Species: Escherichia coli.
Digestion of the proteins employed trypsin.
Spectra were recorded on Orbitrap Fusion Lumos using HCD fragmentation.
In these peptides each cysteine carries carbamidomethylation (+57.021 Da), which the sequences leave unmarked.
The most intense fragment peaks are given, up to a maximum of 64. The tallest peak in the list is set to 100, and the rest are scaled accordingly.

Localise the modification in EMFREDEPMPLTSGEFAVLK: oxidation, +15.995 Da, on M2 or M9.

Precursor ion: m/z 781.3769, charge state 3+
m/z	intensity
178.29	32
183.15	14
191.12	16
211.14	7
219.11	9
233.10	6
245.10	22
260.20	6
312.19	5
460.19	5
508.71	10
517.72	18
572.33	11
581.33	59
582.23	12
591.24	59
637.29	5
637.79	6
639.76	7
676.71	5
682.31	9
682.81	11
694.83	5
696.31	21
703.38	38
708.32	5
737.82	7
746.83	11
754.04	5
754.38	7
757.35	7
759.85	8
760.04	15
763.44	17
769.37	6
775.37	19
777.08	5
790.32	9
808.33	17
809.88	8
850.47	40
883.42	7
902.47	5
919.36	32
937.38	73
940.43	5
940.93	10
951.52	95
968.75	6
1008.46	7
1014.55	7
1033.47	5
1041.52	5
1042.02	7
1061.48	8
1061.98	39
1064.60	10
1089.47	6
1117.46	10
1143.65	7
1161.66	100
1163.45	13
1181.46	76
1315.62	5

The residue carrying it is M9: EMFREDEPM(ox)PLTSGEFAVLK. The observation of b8^2 at 517.72, y13^2 at 703.38 and b7 at 937.38 is consistent with M9 and inconsistent with M2.

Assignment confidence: 99%
Peaks accounted for:
  183.15 internal PL-CO
  191.12 internal FA-CO
  211.14 internal PL
  219.11 internal FA
  233.10 a2
  245.10 internal PM(ox)
  260.20 y2
  312.19 internal PLT
  460.19 b7-H2O^2
  508.71 b8-H2O^2
  517.72 b8^2
  572.33 y11-H2O^2
  581.33 y11^2
  582.23 b9-H2O^2
  591.24 b9^2
  639.76 b10^2
  696.31 b11^2
  703.38 y13^2
  737.82 b12-H2O^2
  746.83 b12^2
  760.04 precursor-CH4SO^3
  763.44 y7
  775.37 precursor-H2O^3
  790.32 b6-H2O
  808.33 b6
  850.47 y8
  919.36 b7-H2O
  937.38 b7
  951.52 y9
  1041.52 y18^2
  1042.02 y18^2 13C
  1064.60 y10
  1117.46 b9-CH4SO
  1143.65 y11-H2O
  1161.66 y11
  1163.45 b9-H2O
  1181.46 b9